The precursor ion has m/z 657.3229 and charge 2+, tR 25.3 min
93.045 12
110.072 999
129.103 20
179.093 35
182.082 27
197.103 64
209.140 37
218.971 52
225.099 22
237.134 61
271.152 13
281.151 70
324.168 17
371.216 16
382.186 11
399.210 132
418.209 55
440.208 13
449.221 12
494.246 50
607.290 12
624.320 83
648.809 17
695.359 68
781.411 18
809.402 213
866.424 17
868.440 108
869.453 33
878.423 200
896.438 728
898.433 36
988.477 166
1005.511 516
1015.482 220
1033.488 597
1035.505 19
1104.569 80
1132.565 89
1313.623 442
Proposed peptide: RNQPQANSHVY [0.99]
Modifications: none; Theoretical neutral mass: 1312.6272 Da; Explained intensity: 74%; Cleavages seen: 8 of 10; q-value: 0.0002; Species: Homo sapiens; Measured neutral mass: 1312.631 Da; Residues whose order the peaks leave open: R1-N2, P4-Q5
Peaks accounted for:
mz,ion
182.082,y1
281.151,y2
418.209,y3
271.152,b2
399.210,b3
624.320,b5
695.359,b6
809.402,b7
896.438,b8
1033.488,b9
1132.565,b10
449.221,y8-H2O^2
382.186,b3-NH3
607.290,b5-NH3
878.423,b8-H2O
440.208,b8-NH3^2
1015.482,b9-H2O
371.216,a3
781.411,a7
868.440,a8
1104.569,a10
648.809,precursor-NH3^2
197.103,int. SH-CO
209.140,int. HV-CO
225.099,int. SH
237.134,int. HV
324.168,int. SHV
110.072,imm. H

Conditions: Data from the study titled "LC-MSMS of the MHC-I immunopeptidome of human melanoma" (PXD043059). Organism(s): Homo sapiens. Sample conditions: extract: MHC class I immunoprecipitated peptides. No protease was used to prepare these peptides. Instrument | orbitrap.